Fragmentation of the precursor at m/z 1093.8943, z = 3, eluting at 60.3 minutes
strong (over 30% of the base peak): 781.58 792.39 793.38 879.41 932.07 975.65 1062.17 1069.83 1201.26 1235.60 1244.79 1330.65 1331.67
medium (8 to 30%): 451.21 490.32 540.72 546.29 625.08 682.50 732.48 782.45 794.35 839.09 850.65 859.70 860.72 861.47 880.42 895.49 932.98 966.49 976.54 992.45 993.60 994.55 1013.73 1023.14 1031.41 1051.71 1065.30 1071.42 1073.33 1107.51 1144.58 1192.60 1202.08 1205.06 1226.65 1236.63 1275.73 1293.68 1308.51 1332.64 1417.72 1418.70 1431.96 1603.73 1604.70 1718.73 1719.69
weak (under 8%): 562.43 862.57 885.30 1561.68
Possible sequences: {"(tmtpro)-LK(tmtpro)ETC(triox)VSGEDPTQGADLSPDEK(tmtpro)": "fairly confident"}
Formula: C119[13C]21H230N28[15N]6O52S; Mass error: -1.1 ppm; Share of listed intensity explained: 72%; Bond coverage: 16 of 21; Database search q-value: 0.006; Source protein: A-kinase anchor protein 12 (AKAP12, Q02952); Position in protein: 466-487; Species: Homo sapiens; Order taken from the database: C5-V6, G8-E9, P11-T12, P19-E21
Assigned peaks:
451.21,y1
490.32,b3²⁺
540.72,b4²⁺
562.43,y2-H2O
682.50,y10²⁺
781.58,y12²⁺
792.39,y4
793.38,y4 iso1
839.09,y13²⁺
850.65,b2
861.47,y5-H2O
879.41,y5
880.42,y5 iso1
932.07,y15²⁺
966.49,y16-H2O²⁺
975.65,y16²⁺
992.45,y6
1023.14,b13²⁺
1051.71,b14²⁺
1107.51,y7
1144.58,b16²⁺
1201.26,b17²⁺
1235.60,y9
1236.63,y9 iso1
1244.79,b18²⁺
1330.65,b6
1331.67,b6 iso1
1417.72,b7
1418.70,b7 iso1
1431.96,y21²⁺
1561.68,y12
1603.73,b9
1604.70,b9 iso1
1718.73,b10
1719.69,b10 iso1

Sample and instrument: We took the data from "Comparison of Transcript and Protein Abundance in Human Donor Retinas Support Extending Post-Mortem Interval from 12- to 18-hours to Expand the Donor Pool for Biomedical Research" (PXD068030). The material is from Homo sapiens. Sample details: material: retina (macular punch inferior to fovea); mixed in multiplex: post-mortem interval 12 h and 18 h, 7 donors; fraction: high pH fraction 22% acetonitrile. Enzyme: trypsin. Setup: Orbitrap Eclipse, CID. The fragment scans are low resolution (about ±0.5 m/z).